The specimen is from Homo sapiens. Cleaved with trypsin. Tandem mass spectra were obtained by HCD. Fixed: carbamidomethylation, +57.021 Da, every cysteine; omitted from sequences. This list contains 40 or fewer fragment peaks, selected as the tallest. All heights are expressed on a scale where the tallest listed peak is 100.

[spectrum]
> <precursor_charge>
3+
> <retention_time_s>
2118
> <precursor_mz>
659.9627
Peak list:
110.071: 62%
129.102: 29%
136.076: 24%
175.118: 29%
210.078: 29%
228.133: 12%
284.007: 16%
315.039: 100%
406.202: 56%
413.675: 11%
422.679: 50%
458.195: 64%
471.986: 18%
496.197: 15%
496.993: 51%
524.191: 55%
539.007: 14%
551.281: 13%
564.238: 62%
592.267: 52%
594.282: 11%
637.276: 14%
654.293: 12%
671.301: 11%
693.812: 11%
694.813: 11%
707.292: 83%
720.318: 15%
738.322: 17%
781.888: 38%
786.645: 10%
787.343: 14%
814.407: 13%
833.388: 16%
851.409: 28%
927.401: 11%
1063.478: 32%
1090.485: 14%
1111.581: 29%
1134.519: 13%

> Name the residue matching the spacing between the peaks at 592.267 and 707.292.
It works out to 115.025, which fits aspartate (D) (residue mass 115.027).

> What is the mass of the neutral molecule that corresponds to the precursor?
(m/z − 1.00728) × 3 = 1976.866 Da.

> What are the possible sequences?
[Gln->pyro-Glu]-QSGMHLTLPDAHDADSGSR [very strong, 99%]

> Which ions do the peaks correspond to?
| m/z | ion |
|---|---|
| 707.292 | y7 |
| 458.195 | y9++ |
| 564.238 | y11++ |
| 110.071 | imm(H) |
| 406.202 | y4 |
| 524.191 | b5 |
| 592.267 | y6 |
| 422.679 | y8++ |
| 1063.478 | b10 |
| 175.118 | y1 |
| 851.409 | b8 |
| 738.322 | b7 |
| 833.388 | b8-H2O |
| 496.197 | a5 |
| 720.318 | b7-H2O |
| 637.276 | b6 |
| 1134.519 | b11 |
| 654.293 | p-NH3+++ |
| 693.812 | b13++ |
| 671.301 | y13++ |
| 413.675 | y8-H2O++ |